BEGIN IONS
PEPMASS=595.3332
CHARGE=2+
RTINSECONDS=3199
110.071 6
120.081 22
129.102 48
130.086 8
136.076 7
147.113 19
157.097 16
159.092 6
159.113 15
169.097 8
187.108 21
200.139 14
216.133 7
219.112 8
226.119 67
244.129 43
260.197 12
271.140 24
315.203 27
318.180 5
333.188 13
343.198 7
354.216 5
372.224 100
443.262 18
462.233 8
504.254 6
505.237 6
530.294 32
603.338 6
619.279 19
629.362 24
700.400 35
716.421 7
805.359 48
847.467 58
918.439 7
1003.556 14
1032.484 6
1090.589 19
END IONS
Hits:
  VSGVFAVSAPQK (confident)
Modified residues: none; Formula: C54H88N14O16; Calculated monoisotopic mass: 1188.6503 Da; Precursor mass error: +1.3 ppm; Backbone bonds with an ion: 10 of 11; Precursor neutral mass: 1188.652 Da; Cleavage: one end was not made by the enzyme; Order not fixed by the main ion series: P10-Q11
Peak annotations:
  147.113 y1
  372.224 y3
  443.262 y4
  530.294 y5
  629.362 y6
  700.400 y7
  847.467 y8
  1003.556 y10
  1090.589 y11
  187.108 b2
  244.129 b3
  343.198 b4
  129.102 y1-H2O
  130.086 y1-NH3
  354.216 y3-H2O
  169.097 b2-H2O
  226.119 b3-H2O
  159.113 a2
  216.133 a3
  315.203 a4
  157.097 GV internal
  219.112 FA internal
  318.180 VFA internal
  120.081 imm(F)

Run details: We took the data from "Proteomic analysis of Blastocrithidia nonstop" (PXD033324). Recorded for this sample: organism: Blastocrithidia nonstop; strain: p57; material: cells; extract: tryptic peptides (FASP). Proteins were digested with trypsin. Spectra were acquired by HCD fragmentation; the instrument was LTQ Orbitrap Elite.